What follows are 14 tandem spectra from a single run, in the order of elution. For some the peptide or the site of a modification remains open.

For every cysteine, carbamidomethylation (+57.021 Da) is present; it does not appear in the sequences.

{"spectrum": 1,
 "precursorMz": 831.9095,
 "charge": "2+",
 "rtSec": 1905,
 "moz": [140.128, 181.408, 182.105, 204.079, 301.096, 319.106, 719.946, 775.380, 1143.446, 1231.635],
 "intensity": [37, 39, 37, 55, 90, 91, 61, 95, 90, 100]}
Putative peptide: CASINTQLTTSGANPK (weak, 60%)
Peak assignments: y8 (775.380), y12 (1231.635), b3 (319.106), b3-18 (301.096), a2 (204.079)

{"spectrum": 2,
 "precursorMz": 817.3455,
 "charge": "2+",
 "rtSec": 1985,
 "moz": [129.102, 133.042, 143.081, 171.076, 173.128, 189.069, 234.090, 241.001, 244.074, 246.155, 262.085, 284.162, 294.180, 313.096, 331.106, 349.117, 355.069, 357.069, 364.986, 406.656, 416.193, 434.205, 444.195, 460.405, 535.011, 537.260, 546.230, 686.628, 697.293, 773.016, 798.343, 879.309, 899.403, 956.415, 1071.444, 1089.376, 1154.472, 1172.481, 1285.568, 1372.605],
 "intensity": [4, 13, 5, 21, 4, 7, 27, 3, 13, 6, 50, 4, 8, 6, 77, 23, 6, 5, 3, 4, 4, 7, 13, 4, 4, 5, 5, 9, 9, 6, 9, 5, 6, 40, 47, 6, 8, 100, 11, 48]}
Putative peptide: CTSITDGTTCQDFK (very strong, 99%)
Matched intensity: 81%; Bonds covered: 10 of 13
Peak assignments: y2 (294.180), y4 (537.260), y5 (697.293), y6 (798.343), y7 (899.403), y8 (956.415), y9 (1071.444), y10 (1172.481), y11 (1285.568), y12 (1372.605), b2 (262.085), b3 (349.117), y1-18 (129.102), y10-18 (1154.472), b2-18 (244.074), b3-18 (331.106), b4-18 (444.195), a1 (133.042), a2 (234.090)

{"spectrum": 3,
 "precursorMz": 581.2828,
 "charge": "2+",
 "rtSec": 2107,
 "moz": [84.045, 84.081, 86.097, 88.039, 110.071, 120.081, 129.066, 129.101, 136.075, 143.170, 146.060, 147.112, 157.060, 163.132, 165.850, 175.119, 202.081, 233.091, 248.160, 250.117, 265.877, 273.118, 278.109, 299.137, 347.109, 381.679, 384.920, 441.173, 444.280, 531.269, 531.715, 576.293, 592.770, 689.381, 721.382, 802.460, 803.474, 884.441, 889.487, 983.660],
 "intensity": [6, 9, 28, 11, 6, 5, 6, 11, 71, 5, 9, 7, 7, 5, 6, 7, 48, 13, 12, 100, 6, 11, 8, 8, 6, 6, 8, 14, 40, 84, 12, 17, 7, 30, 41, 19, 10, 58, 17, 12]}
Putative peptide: NYYYNPVTK (very strong, 98%)
Matched intensity: 47%; Bonds covered: 5 of 8
Peak assignments: y1 (147.112), y2 (248.160), y4 (444.280), y6 (721.382), y7 (884.441), b2 (278.109), b3 (441.173), y1-18 (129.101), a2 (250.117), immonium K-17 (84.081), immonium Y (136.075)

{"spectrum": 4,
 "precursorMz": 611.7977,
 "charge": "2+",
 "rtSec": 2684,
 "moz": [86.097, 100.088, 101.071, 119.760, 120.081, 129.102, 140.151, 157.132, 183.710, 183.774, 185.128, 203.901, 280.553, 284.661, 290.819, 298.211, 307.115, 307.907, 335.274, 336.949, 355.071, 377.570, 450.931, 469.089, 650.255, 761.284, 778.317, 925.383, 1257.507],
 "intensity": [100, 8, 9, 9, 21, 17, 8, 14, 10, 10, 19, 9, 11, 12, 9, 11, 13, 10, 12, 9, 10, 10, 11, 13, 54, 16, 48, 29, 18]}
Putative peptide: LALFQGECER (strong, 90%)
Matched intensity: 61%; Bonds covered: 4 of 9
Peak assignments: y5 (650.255), y6 (778.317), y7 (925.383), b2 (185.128), b3 (298.211), y6-17 (761.284), a2 (157.132), immonium L/I (86.097), immonium Q (101.071), immonium F (120.081)

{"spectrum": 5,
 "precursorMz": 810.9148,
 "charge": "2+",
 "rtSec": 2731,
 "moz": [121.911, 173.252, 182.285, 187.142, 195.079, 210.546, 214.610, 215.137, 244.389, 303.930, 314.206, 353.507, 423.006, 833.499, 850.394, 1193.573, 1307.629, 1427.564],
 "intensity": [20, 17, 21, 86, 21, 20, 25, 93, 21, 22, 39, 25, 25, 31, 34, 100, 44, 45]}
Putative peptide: TLVNPETNAYNLSGK (weak, 60%)
Peak assignments: y11 (1193.573), y12 (1307.629), b2 (215.137), b3 (314.206), a2 (187.142)

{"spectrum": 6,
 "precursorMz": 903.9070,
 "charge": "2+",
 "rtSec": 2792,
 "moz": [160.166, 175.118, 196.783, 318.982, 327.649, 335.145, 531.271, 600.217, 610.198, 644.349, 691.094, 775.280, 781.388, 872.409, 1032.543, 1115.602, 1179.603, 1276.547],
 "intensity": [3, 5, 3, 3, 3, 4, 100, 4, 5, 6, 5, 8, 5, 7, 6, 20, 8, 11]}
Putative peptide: ECSNHFQM[Oxidation]LIPVCR (strong, 90%)
Matched intensity: 84%; Bonds covered: 6 of 13
Peak assignments: y1 (175.118), y2 (335.145), y4 (531.271), y5 (644.349), y8 (1032.543), y9 (1179.603), b6 (775.280), b10 (1276.547), y9-64 (1115.602), b5-18 (610.198)

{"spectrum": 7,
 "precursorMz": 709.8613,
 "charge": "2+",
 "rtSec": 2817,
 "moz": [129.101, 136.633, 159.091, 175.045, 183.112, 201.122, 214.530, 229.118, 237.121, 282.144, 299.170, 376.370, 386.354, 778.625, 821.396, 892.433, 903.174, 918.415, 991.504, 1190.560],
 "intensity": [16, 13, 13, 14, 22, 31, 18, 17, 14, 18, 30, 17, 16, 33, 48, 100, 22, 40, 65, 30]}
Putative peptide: EVAQVAPVEFSDK (strong, 90%)
Matched intensity: 56%; Bonds covered: 4 of 12
Peak assignments: y7 (821.396), y8 (892.433), y9 (991.504), b2 (229.118), y1-18 (129.101), b3-18 (282.144), a2 (201.122), internal-VAQ (299.170)

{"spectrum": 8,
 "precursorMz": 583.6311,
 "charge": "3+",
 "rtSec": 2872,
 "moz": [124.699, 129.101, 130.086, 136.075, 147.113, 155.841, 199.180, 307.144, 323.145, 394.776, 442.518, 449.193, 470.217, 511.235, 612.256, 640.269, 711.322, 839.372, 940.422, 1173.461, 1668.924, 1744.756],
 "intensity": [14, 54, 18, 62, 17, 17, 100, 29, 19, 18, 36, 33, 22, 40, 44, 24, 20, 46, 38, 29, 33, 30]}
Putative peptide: LIANHFITAQEGFCK (strong, 90%)
Matched intensity: 52%; Bonds covered: 5 of 14
Peak assignments: y1 (147.113), y2 (307.144), y4 (511.235), y7 (839.372), y8 (940.422), y1-18 (129.101), y1-17 (130.086), a2 (199.180), internal-ANH (323.145), internal-ANHF (470.217)

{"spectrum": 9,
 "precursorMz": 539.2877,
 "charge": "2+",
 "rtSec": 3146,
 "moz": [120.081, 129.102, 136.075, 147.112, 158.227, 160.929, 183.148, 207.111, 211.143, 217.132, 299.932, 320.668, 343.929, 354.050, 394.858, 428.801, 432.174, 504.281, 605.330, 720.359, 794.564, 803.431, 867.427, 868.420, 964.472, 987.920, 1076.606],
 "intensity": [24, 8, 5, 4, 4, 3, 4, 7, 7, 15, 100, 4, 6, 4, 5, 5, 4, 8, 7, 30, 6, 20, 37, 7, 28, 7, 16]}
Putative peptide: LPFDTPM[Oxidation]IK (very strong, 99%)
Matched intensity: 48%; Bonds covered: 6 of 8
Peak assignments: y1 (147.112), y4 (504.281), y5 (605.330), y6 (720.359), y7 (867.427), y8 (964.472), b2 (211.143), y1-18 (129.102), y7-64 (803.431), a2 (183.148), immonium F (120.081)

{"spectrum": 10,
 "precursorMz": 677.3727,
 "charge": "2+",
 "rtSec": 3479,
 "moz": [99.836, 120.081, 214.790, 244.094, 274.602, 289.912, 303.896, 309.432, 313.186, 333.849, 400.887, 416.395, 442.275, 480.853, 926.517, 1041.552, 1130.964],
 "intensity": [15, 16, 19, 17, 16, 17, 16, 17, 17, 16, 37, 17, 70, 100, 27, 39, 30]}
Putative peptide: IAQDEELLPLGR (strong, 90%)
Matched intensity: 31%; Bonds covered: 3 of 11
Peak assignments: y4 (442.275), y8 (926.517), y9 (1041.552), b3 (313.186)

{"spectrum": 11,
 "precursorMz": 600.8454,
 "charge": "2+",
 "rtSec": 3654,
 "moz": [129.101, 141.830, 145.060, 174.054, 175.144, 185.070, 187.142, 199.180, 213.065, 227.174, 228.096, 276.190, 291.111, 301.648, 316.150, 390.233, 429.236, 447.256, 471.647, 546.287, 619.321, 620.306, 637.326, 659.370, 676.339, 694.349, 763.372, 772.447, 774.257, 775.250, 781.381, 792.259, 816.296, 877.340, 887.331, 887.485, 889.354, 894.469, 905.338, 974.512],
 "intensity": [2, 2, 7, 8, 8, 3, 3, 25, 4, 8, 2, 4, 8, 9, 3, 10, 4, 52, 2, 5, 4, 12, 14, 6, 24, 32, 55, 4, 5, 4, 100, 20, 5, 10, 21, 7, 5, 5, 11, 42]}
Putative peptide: LLSDIIEAAQK (very strong, 99%)
Matched intensity: 19%; Bonds covered: 5 of 10
Peak assignments: y5 (546.287), y6 (659.370), y7 (772.447), y8 (887.485), y9 (974.512), b2 (227.174), b4 (429.236), y1-18 (129.101), a2 (199.180)

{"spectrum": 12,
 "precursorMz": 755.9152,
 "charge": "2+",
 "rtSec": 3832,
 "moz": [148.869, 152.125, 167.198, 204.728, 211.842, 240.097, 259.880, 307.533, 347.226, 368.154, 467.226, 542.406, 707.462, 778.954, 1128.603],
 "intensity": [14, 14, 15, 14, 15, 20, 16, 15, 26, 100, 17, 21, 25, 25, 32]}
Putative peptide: [Gln->pyro-Glu]-QQQVQNQTLLSLK (strong, 90%)
Matched intensity: 44%; Bonds covered: 4 of 12
Peak assignments: y3 (347.226), b2 (240.097), b3 (368.154), b4 (467.226)

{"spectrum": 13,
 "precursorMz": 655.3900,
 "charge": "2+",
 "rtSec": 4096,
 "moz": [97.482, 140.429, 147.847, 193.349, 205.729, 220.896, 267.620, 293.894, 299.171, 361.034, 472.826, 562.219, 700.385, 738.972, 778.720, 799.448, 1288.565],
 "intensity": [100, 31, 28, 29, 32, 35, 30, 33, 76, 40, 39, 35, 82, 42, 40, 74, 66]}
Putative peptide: ALNLVVPVEDIK (strong, 90%)
Matched intensity: 29%; Bonds covered: 3 of 11
Peak assignments: y6 (700.385), y7 (799.448), b3 (299.171)

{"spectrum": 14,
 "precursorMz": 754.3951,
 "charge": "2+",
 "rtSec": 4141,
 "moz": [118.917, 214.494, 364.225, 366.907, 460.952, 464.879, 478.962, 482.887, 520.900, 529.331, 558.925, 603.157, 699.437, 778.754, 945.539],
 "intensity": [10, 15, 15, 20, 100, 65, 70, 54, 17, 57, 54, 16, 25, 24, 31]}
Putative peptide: SGGDFVM[Oxidation]VGIPALTK (weak, 60%)
Peak assignments: y5 (529.331), y7 (699.437), y9 (945.539)

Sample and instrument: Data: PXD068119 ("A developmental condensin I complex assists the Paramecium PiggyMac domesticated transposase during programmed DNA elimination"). Taxon: Paramecium tetraurelia. Proteins were proteolysed with trypsin. Acquisition was done on timsTOF Pro 2.